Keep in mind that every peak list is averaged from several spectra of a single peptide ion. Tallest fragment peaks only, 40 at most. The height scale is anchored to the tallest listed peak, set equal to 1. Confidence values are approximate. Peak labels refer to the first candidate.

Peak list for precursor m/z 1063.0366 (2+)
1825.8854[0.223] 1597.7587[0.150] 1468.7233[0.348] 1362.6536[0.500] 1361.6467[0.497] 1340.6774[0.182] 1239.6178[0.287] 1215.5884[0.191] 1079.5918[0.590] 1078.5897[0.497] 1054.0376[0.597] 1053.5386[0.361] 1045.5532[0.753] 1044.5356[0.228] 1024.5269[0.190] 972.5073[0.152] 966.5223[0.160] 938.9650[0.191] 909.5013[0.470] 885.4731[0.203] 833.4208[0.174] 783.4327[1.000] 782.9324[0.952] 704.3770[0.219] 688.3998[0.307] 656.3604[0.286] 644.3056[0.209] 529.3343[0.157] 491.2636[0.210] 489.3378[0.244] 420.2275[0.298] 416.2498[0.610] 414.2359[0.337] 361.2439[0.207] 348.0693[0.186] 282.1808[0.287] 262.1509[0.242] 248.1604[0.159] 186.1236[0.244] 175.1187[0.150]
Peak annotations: 248.1604 [y2 +TK], 361.2439 [y3 +L], 489.3378 [y4 +K], 909.5013 [y8], 1024.5269 [y9 +D], 1239.6178 [y11 +SQ], 1468.7233 [y13 +TQ], 1597.7587 [y14 +E], 1825.8854 [y16 +DL], 282.1808 [b2-H2O], 1054.0376 [prec-H2O^2+]
Leading candidate: LK(cm)DLETQSQDGTFDKLTK
Conf.: 99%
Alternatives: none in contention
Modified residues: carboxymethylation on K2
Elemental formula: C91H149N23O35
Calculated monoisotopic mass: 2124.0586 Da
Bond coverage: 9 of 17
Organism: Escherichia coli
Stretches of unproven order: L1-K2, D3-L4, T6-Q7, S8-Q9, G11-D14, T17-K18

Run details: Sample: Escherichia coli. MS/MS fragmentation: HCD.